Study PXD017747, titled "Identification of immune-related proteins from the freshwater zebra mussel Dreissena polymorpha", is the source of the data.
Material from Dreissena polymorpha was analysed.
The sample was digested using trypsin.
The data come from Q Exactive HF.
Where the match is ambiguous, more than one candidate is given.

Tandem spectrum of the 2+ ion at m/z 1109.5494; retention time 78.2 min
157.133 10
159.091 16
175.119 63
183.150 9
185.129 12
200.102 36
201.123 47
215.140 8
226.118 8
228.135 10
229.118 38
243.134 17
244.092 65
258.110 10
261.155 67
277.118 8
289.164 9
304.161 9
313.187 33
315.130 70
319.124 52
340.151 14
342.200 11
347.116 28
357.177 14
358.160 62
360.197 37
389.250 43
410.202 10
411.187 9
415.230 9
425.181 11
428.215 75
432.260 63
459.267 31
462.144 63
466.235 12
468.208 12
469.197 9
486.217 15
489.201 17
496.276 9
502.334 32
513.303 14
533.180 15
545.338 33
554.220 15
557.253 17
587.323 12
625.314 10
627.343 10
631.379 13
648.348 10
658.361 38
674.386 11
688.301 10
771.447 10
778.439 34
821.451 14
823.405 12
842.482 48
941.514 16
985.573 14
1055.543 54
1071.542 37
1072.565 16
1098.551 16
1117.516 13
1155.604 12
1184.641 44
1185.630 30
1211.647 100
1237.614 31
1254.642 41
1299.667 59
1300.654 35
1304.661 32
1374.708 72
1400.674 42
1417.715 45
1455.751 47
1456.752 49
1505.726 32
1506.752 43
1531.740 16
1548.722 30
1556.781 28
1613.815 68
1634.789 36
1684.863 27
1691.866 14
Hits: no peptide assigned
Observed mass: 2217.084 Da